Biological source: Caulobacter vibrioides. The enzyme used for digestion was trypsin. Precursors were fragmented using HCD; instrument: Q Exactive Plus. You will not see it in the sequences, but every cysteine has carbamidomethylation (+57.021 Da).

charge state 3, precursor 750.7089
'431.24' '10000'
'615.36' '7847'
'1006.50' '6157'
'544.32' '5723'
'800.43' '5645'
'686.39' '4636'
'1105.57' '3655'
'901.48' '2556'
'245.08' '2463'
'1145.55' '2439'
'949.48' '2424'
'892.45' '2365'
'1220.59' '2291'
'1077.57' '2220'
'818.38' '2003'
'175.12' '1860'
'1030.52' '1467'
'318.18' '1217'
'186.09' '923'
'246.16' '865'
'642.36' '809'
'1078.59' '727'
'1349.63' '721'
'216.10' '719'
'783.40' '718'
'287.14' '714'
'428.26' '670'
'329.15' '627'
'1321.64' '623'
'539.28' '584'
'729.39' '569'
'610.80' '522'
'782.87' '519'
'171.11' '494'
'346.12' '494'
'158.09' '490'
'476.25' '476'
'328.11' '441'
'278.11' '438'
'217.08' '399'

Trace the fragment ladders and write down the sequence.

Precursor m/z 750.7089, charge 3+, neutral mass 2249.105 Da.

The y series is read from the C-terminus and starts from water plus a proton (19.018):
y1 175.12: +156.10 = R
y2 246.16: +71.04 = A
y4 431.24: +185.08 = a mass that would fit A + N, or G + Q
y5 544.32: +113.08 = L/I
y6 615.36: +71.04 = A
y7 686.39: +71.03 = A
y8 800.43: +114.04 = N
y9 901.48: +101.05 = T
y10 1030.52: +129.04 = E
y11 1145.55: +115.03 = D
Taking the last y ion from MH+ leaves 1104.56 = an unresolved gap

b series, read from the N-terminus, starting from a proton (1.007):
b? 428.26: +427.25 = an unresolved gap
b? 642.36: +214.10 = a mass that would fit D + V
b? 729.39: +87.03 = S
b? 892.45: +163.06 = Y
b? 949.48: +57.03 = G
b? 1006.50: +57.02 = G
b? 1105.57: +99.07 = V
b? 1220.59: +115.02 = D
b? 1349.63: +129.04 = E

Partial sequence: [427.25 Da][214.10 Da]SYGGVDETNAAL[185.08 Da]AR. L stands for leucine or isoleucine, which have the same mass.

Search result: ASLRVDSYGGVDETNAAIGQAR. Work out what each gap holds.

Gap 427.25 -> ASLR (427.254)
Gap 214.10 -> VD (214.095)
Gap 185.08 -> GQ (185.080)
Total: 2249.104 Da calculated, 2249.105 Da from the precursor.

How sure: firm
Peak identities: 175.12 y1; 246.16 y2; 431.24 y4; 544.32 y5; 615.36 y6; 686.39 y7; 800.43 y8; 901.48 y9; 1030.52 y10; 1145.55 y11; 428.26 b4; 642.36 b6; 729.39 b7; 892.45 b8; 949.48 b9; 1006.50 b10; 1105.57 b11; 1220.59 b12; 610.80 b12^2; 1349.63 b13; 782.87 b15^2; 818.38 b16^2; 158.09 y1-NH3; 783.40 y8-NH3; 1077.57 a11; 1321.64 a13; 171.11 IG internal; 186.09 NA internal; 216.10 TN internal; 217.08 DE-CO internal; 245.08 DE internal; 278.11 YGG internal; 287.14 TNA internal; 328.11 DET-H2O internal; 329.15 GGVD internal; 346.12 DET internal